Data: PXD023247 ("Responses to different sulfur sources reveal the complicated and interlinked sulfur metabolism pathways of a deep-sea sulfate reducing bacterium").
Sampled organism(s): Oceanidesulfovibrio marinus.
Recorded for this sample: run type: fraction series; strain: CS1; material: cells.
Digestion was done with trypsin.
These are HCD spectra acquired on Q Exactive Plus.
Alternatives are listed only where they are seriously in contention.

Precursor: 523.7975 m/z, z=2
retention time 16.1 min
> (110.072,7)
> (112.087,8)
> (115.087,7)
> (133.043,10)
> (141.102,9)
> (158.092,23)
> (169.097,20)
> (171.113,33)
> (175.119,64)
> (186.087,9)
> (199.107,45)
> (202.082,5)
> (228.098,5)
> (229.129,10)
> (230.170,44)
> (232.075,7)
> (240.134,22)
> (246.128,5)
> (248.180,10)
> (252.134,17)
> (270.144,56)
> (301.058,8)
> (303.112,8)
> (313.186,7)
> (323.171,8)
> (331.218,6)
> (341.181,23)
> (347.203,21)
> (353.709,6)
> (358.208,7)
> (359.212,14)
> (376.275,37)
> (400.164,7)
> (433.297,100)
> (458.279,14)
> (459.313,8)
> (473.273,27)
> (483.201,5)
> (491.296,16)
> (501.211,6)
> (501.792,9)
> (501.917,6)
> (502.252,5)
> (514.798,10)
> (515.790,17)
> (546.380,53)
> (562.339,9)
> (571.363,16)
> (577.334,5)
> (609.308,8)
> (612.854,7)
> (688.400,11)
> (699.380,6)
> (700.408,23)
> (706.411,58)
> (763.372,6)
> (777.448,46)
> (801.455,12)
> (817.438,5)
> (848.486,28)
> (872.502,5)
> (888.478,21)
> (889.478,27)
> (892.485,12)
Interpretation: TPAAC[+57.0215]LGK[+229.1629] 0.99
Elemental formula: C42[13C]4H80N11[15N]O13S; Error: +1.1 ppm; Explained intensity: 60%; Cleavages seen: 7 of 7; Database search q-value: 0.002; Taxon: Oceanidesulfovibrio marinus; Measured neutral mass: 1045.580 Da; Order not shown by the fragments: none
Fragment ions:
imm(C(cam)) 133.043
int PA-CO 141.102
int PA 169.097
a2 171.113
b2 199.107
tag ion 230.170
int AC[+57.0215] 232.075
int PAA 240.134
b3-H2O 252.134
b3 270.144
int AAC[+57.0215] 303.112
a4 313.186
b4-H2O 323.171
b4 341.181
y4 2+ 353.709
y1 376.275
int PAAC[+57.0215] 400.164
y2 433.297
y7 2+ 473.273
b5-H2O 483.201
b5 501.211
y3 546.380
y4-H2O 688.400
y4 706.411
y5 777.448
y6 848.486